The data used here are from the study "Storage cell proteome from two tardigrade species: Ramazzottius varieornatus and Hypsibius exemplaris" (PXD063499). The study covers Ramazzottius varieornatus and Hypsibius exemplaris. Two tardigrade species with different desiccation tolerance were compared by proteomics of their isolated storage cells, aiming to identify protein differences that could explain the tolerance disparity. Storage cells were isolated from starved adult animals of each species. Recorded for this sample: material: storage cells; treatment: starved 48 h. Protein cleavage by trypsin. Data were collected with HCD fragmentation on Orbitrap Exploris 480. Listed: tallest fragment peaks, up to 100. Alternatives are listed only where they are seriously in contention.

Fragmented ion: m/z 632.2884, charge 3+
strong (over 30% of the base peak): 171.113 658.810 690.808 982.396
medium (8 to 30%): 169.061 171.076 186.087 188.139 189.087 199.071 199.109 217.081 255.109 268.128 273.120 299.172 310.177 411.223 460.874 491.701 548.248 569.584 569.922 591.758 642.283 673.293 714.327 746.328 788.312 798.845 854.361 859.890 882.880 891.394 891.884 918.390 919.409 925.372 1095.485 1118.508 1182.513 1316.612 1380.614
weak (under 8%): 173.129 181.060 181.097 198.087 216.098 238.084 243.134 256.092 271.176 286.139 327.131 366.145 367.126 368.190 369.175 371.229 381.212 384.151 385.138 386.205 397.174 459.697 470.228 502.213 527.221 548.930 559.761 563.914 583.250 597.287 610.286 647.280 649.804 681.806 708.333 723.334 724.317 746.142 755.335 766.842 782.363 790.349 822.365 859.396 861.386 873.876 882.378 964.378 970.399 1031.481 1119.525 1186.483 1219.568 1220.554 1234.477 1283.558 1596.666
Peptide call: LGQSEPTSIGHDM[Oxidation]DTYK
Chance of being right: 0.50
Next best: LGQSEPTSLGHDM[Oxidation]DTYK [0.50]
Mass alone cannot separate the I and L versions.
Measured neutral mass: 1893.843 Da
Peak identities under the best match: 171.08 internal TS-H2O, 171.11 b2, 181.10 internal PT-H2O, 186.09 internal GQ, 189.09 internal TS, 198.09 internal QS-H2O, 199.07 internal SE-H2O, 199.11 internal PT, 216.10 internal QS, 217.08 internal SE, 255.11 internal GQS-H2O, 268.13 internal PTS-H2O, 271.18 a3, 273.12 internal GQS, 286.14 internal PTS, 299.17 b3, 310.18 y2, 368.19 b4-H2O, 369.18 b4-NH3, 386.21 b4, 411.22 y3, 491.70 y8++, 548.25 y9++, 559.76 y10-CH4SO++, 583.25 y10-NH3++, 591.76 y10++, 610.29 y11-CH4SO++, 642.28 y11++, 658.81 y12-CH4SO++, 673.29 y5, 681.81 y12-H2O++, 690.81 y12++, 723.33 y13-CH4SO++, 724.32 y6-CH4SO, 746.33 y13-H2O++, 755.34 y13++, 782.36 b8-H2O, 788.31 y6, 798.85 y14++, 854.36 y15-NH3++, 882.38 y16-H2O++, 882.88 y16-NH3++, 891.39 y16++, 925.37 y7, 964.38 y8-H2O, 982.40 y8, 1031.48 y9-CH4SO, 1095.49 y9, 1118.51 y10-CH4SO, 1182.51 y10, 1219.57 y11-CH4SO, 1283.56 y11, 1316.61 y12-CH4SO, 1380.61 y12, 1596.67 y14